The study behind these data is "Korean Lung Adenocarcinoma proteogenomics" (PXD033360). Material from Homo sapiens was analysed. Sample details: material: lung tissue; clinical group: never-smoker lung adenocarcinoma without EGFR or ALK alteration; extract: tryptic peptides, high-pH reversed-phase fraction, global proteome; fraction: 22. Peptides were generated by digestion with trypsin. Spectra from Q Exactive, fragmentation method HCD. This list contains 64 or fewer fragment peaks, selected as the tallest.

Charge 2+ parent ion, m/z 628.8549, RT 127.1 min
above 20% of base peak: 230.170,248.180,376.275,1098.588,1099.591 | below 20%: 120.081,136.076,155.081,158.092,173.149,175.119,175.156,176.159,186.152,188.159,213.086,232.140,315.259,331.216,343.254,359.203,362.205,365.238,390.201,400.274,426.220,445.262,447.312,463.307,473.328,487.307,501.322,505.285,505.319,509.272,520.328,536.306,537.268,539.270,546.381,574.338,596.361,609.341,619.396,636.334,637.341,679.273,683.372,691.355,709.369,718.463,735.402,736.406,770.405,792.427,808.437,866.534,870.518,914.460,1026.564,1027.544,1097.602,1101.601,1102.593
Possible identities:
1. (tmt)-LGSSFC(cam)K(tmt) - very high
Chemical formula: C50[13C]8H95N11[15N]2O15S
Precursor error: -3.8 ppm
Explained intensity: 35%
Source protein: UBX domain-containing protein 2B (UBXN2B, Q14CS0)
Protein's organism: Homo sapiens
Neutral mass: 1255.695 Da
Ion assignments: 120.081 (imm F); 230.170 (whole tag); 315.259 (a1); 343.254 (b1); 376.275 (y1); 400.274 (b2); 487.307 (b3); 536.306 (y2); 574.338 (b4); 683.372 (y3); 770.405 (y4); 914.460 (y6)
Probable second peptide in the scan: (tmt)-C(cam)FVVGSK(tmt) (2+, m/z 627.87): 463.307 (y2); 520.328 (y3); 537.268 (b2); 619.396 (y4); 636.334 (b3); 718.463 (y5); 735.402 (b4); 792.427 (b5)